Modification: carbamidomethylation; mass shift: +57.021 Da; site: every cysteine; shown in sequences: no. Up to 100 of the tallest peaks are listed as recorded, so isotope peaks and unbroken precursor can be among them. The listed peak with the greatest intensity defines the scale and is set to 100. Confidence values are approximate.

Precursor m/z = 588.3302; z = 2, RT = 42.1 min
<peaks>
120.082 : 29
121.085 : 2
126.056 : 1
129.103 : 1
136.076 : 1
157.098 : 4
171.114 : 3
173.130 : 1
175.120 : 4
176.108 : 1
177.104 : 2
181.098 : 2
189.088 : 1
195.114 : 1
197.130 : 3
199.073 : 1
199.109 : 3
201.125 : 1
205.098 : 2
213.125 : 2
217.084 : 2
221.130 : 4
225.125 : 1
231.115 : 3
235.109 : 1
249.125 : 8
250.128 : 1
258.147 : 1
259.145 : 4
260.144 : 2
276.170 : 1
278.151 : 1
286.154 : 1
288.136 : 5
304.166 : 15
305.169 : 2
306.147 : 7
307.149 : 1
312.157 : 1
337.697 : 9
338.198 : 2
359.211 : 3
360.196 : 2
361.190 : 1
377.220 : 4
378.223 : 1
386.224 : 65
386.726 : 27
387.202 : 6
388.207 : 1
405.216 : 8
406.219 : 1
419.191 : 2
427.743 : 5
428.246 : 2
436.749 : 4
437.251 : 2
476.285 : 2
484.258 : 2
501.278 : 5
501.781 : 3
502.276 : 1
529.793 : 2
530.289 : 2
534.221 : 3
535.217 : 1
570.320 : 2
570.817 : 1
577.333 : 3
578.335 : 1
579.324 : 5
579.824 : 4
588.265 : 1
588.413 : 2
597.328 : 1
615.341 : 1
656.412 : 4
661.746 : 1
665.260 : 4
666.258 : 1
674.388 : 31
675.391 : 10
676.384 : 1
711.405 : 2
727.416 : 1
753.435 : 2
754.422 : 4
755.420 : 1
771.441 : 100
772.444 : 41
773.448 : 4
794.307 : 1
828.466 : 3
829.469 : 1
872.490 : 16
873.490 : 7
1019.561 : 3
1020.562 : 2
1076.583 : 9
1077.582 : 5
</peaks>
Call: VGFTPPTSLTR
Estimated confidence: high
Elemental formula: C53H86N14O16; Bond coverage: 9 of 10; Protein: Coiled-coil domain-containing protein 6 (CCDC6, Q16204); Residues: 377-387; Precursor neutral mass: 1174.646 Da; Order taken from the database: S8-L9
Annotated peaks:
120.08: imm. F
121.09: imm. F+i
129.10: a2
157.10: b2
171.11: internal TP-CO
173.13: internal SL-CO
175.12: y1
177.10: internal GF-CO
181.10: internal TP-H2O
189.09: internal TS
195.11: internal PP
199.11: internal TP
201.13: internal SL
205.10: internal GF
221.13: internal FT-CO
231.12: internal FT-H2O
249.13: internal FT
250.13: internal FT+i
259.15: y2-NH3
276.17: y2
286.15: b3-H2O
288.14: internal GFT-H2O
304.17: b3
305.17: b3+i
306.15: internal GFT
307.15: internal GFT+i
337.70: y6^2
338.20: y6^2+i
377.22: y7-H2O^2
386.22: y7^2
386.73: y7^2+i
387.20: b4-H2O
388.21: b4-H2O+i
405.22: b4
406.22: b4+i
427.74: y8-H2O^2
428.25: y8-H2O^2+i
436.75: y8^2
437.25: y8^2+i
476.29: y4
484.26: b5-H2O
501.28: y9-H2O^2
501.78: y9-H2O^2+i
529.79: y10-H2O^2
577.33: y5
578.34: y5+i
579.32: p-H2O^2
579.82: p-H2O^2+i
597.33: internal PPTSLT
674.39: y6
675.39: y6+i
753.44: y7-H2O
754.42: y7-NH3
755.42: y7-NH3+i
771.44: y7
772.44: y7+i
773.45: y7+2i
872.49: y8
873.49: y8+i
1019.56: y9
1020.56: y9+i
1076.58: y10
1077.58: y10+i

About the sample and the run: The biological source of the sample is Homo sapiens. Fragment ions were generated by HCD.